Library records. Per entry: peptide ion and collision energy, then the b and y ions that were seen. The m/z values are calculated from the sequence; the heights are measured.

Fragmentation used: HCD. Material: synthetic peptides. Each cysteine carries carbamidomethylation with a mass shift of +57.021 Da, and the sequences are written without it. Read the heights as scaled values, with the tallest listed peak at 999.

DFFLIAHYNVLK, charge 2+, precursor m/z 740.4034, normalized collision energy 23
(147.1128 180) = y1
(260.1969 210) = y2
(263.1026 130) = b2
(410.1711 559) = b3
(473.3082 70) = y4
(479.2794 80) = y8++
(523.2551 420) = b4
(535.8215 240) = y9++
(609.3557 310) = y10++
(636.3392 380) = b5
(682.8899 150) = y11++
(707.3763 120) = b6
(773.4304 320) = y6
(844.4676 999) = y7
(957.5516 500) = y8
(1070.6357 200) = y9
(1217.7041 90) = y10
(1220.6099 220) = b10
(1333.6940 270) = b11

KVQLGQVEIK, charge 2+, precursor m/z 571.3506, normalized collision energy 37
(147.1128 999) = y1
(228.1707 233) = b2
(260.1969 999) = y2
(327.7003 67) = b6++
(356.2292 233) = b3
(389.2395 300) = y3
(469.3133 133) = b4
(488.3079 366) = y4
(498.2979 67) = b9++
(616.3665 67) = y5
(654.3933 400) = b6
(673.3879 732) = y6
(753.4617 300) = b7
(786.4720 533) = y7
(882.5043 366) = b8
(914.5306 433) = y8
(995.5884 67) = b9
(1013.5990 333) = y9

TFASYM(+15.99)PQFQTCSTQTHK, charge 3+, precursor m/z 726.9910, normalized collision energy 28
(147.1128 60) = y1
(249.1234 599) = b2
(284.1717 60) = y2
(320.1605 160) = b3
(385.2194 50) = y3
(407.1925 20) = b4
(431.1978 20) = y7++
(481.7216 20) = y8++
(513.2780 20) = y4
(570.2559 50) = b5
(614.3256 50) = y5
(619.2852 50) = y10++
(683.3145 60) = y11++
(701.3577 80) = y6
(717.2913 40) = b6
(731.8408 999) = y12++
(805.3585 270) = y13++
(861.3883 140) = y7
(886.8902 110) = y14++
(930.4062 250) = y15++
(962.4360 230) = y8
(965.9247 659) = y16++
(1039.4590 20) = y17++
(1090.4946 130) = y9
(1237.5630 140) = y10
(1462.6743 230) = y12

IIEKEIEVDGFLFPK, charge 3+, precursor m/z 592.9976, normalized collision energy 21
(147.1128 20) = y1
(227.1754 410) = b2
(244.1656 250) = y2
(326.1969 30) = y5++
(354.7076 30) = y6++
(356.2180 30) = b3
(363.7234 20) = b6++
(391.2340 170) = y3
(412.2211 120) = y7++
(428.2448 300) = b7++
(461.7553 200) = y8++
(477.7790 190) = b8++
(504.3181 180) = y4
(526.2766 30) = y9++
(535.2924 250) = b9++
(563.8032 70) = b10++
(613.3555 40) = b5
(637.3373 60) = b11++
(651.3865 100) = y5
(693.8794 60) = b12++
(708.4079 390) = y6
(711.3874 70) = y12++
(726.4396 90) = b6
(767.4136 230) = b13++
(775.9087 999) = y13++
(823.4349 629) = y7
(832.4507 300) = y14++
(855.4822 460) = b7
(922.5033 170) = y8
(954.5506 80) = b8
(1051.5459 30) = y9
(1069.5775 20) = b9
(1126.5990 40) = b10
(1273.6675 20) = b11

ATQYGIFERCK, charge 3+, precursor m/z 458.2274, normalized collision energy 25
(147.1128 10) = y1
(173.0921 190) = b2
(301.1506 30) = b3
(370.1814 110) = y5++
(426.7234 40) = y6++
(455.2342 340) = y7++
(463.2446 30) = y3
(536.7659 939) = y8++
(592.2872 999) = y4
(600.7952 779) = y9++
(651.3190 320) = y10++
(739.3556 170) = y5
(852.4396 20) = y6
(909.4611 110) = y7
(1072.5244 30) = y8

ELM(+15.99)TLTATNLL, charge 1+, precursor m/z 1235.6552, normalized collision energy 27
(390.1693 310) = b3
(491.2170 420) = b4
(604.3011 639) = b5
(632.3614 200) = y6
(705.3488 480) = b6
(776.3859 330) = b7
(877.4335 290) = b8
(991.4765 210) = b9
(1104.5605 999) = b10

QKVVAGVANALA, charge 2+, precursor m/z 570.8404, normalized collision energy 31
(203.1390 509) = y2
(257.1608 40) = b2
(274.1761 30) = y3
(341.7159 70) = b7++
(356.2292 100) = b3
(377.2345 200) = b8++
(388.2191 20) = y4
(434.2560 999) = b9++
(455.2976 100) = b4
(459.2562 30) = y5
(469.7745 589) = b10++
(506.8111 140) = y11++
(526.3348 80) = b5
(583.3562 70) = b6
(615.3461 20) = y7
(682.4246 220) = b7
(686.3832 40) = y8
(753.4617 250) = b8
(867.5047 210) = b9
(938.5418 589) = b10

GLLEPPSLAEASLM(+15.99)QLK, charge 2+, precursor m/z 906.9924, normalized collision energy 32
(147.1128 30) = y1
(171.1128 80) = b2
(260.1969 20) = y2
(284.1969 170) = b3
(388.2554 20) = y3
(413.2395 40) = b4
(510.2922 10) = b5
(535.2908 30) = y4
(648.3749 20) = y5
(652.3500 60) = y12++
(700.8763 999) = y13++
(735.4069 40) = y6
(806.4440 40) = y7
(807.4611 20) = b8
(935.4866 50) = y8
(1006.5237 80) = y9
(1007.5408 20) = b10
(1119.6078 20) = y10
(1206.6399 30) = y11
(1303.6926 70) = y12
(1400.7454 210) = y13